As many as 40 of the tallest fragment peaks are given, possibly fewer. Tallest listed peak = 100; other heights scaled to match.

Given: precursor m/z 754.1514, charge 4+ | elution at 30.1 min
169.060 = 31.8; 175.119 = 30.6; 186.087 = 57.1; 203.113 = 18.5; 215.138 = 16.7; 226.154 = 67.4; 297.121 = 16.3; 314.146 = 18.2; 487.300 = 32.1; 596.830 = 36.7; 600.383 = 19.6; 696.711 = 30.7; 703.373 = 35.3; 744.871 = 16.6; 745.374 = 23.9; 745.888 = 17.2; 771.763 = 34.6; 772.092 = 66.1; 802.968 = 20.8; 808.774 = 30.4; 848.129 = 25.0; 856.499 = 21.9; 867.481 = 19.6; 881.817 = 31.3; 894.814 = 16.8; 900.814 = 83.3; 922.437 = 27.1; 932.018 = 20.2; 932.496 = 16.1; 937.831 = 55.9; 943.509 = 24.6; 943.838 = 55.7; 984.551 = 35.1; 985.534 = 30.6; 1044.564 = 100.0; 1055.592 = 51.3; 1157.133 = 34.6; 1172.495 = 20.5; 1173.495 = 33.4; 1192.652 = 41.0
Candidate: ANQGTTQPKPEQESVLLHAQQQIALQR [0.99]
Modifications: none
Bond coverage: 15 of 26
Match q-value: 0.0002
Precursor neutral mass: 3012.576 Da
Ion assignments: y1+ (175.119), y4+ (487.300), y5+ (600.383), y7+ (856.499), y8+ (984.551), y9+ (1055.592), y10+ (1192.652), y10++ (596.830), y14++ (802.968), y15++ (867.481), y18++ (1044.564), y18+++ (696.711), y20++ (1157.133), y20+++ (771.763), y22+++ (848.129), y23+++ (881.817), y24+++ (900.814), y25+++ (943.509), b2+ (186.087), b3+ (314.146), b2-NH3+ (169.060), b3-NH3+ (297.121), internal PK (226.154), y20+++ M+1 (772.092), y25+++ M+1 (943.838)

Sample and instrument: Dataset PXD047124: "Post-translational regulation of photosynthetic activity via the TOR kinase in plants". Source organism: Nicotiana benthamiana. Conditions of this sample: material: leaf; treatment: AZD-8055 (TOR inhibitor); dose: 10 µM. Digested with trypsin. Precursors were fragmented using HCD; instrument: Q Exactive.